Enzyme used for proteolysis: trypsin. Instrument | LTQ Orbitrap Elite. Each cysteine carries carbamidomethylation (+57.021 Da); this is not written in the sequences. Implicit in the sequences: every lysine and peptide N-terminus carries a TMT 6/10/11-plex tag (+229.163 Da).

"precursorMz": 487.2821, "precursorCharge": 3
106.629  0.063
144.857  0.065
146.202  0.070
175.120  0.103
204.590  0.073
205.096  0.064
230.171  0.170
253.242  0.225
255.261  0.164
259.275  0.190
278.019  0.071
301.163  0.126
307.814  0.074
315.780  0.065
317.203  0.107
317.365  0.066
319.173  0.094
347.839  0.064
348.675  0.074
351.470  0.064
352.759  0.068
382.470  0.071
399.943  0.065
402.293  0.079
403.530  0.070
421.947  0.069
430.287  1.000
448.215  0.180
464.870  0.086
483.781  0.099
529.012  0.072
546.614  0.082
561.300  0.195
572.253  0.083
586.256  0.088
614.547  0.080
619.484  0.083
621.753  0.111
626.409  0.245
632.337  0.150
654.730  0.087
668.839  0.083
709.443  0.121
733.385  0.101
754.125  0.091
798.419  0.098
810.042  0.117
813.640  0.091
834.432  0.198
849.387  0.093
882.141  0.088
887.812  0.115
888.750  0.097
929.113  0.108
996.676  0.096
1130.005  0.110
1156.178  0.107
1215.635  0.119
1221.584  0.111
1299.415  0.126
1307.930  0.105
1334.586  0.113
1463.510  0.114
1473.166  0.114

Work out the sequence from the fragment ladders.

The precursor at m/z 487.2821 with charge 3+ has a neutral mass of 1458.824 Da.

y ions read from the C-terminal end; the starting point is water plus a proton (19.018):
y1 175.120: +156.102 = R
y3 319.173: +144.053 = possibly G + S (order not shown)
y4 448.215: +129.042 = E
y5 561.300: +113.085 = L/I
y6 632.337: +71.037 = A
y7 733.385: +101.048 = T
y8 834.432: +101.047 = T
Subtract the last y ion from the whole peptide (MH+): 625.40 = a gap, left open

b series, N-terminal end first, starting from the mass of a proton (1.007):
b1 317.203: +316.196 = S with the terminal +229.16
b2 430.287: +113.084 = L/I
b4 626.409: +196.122 = possibly P + V (order not shown)

Together the steps give SL<196.122>TTALE<144.053>R, with each open stretch written as its mass. I and L are not distinguished.

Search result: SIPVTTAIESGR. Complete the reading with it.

Gap 196.122 -> PV (196.121)
Gap 144.053 -> SG (144.053)
The whole peptide comes to 1458.824 Da, against 1458.824 measured.

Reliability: 99%
Fragment annotation: 175.120 (y1); 230.171 (whole tag); 301.163 (y3-H2O); 317.203 (b1); 319.173 (y3); 402.293 (a2); 430.287 (b2); 448.215 (y4); 561.300 (y5); 626.409 (b4); 632.337 (y6); 709.443 (b5-H2O); 733.385 (y7); 834.432 (y8)